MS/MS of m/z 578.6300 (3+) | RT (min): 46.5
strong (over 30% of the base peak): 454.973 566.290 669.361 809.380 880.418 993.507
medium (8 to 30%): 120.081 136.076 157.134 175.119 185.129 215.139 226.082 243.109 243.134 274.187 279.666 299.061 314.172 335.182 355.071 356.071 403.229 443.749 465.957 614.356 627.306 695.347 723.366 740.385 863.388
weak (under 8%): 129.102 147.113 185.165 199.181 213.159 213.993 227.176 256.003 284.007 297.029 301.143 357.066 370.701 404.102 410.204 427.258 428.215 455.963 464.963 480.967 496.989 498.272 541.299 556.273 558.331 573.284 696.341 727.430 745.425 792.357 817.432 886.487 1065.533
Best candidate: IEAINQAIANEYEVR isolated at M+1
ID confidence: fairly confident, 90%
Modified residues: none; Elemental formula: C75H121N21O26; Share of listed intensity explained: 60%; Backbone bonds with an ion: 13 of 14; Protein: Protein FAM98A (FAM98A, Q8NCA5); Protein positions: 204-218; Residues the ladder does not order: I1-E2
Identified fragments: Imm-Y at 136.076, internal AI-CO at 157.134, y(1) at 175.119, internal AI at 185.129, a(2) at 215.139, internal NQ at 243.109, b(2) at 243.134, y(2) at 274.187, b(3) at 314.172, y(3) at 403.229, b(4) at 427.258, internal EAIN at 428.215, b(5) at 541.299, y(4) at 566.290, b(6) at 669.361, y(5) at 695.347, b(7)-NH3 at 723.366, b(7) at 740.385, y(6)-NH3 at 792.357, y(6) at 809.380, y(7)-NH3 at 863.388, y(7) at 880.418, y(8) at 993.507

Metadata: The sample is from Homo sapiens. Proteins were cut into peptides with trypsin. For these spectra the fragmentation method was HCD.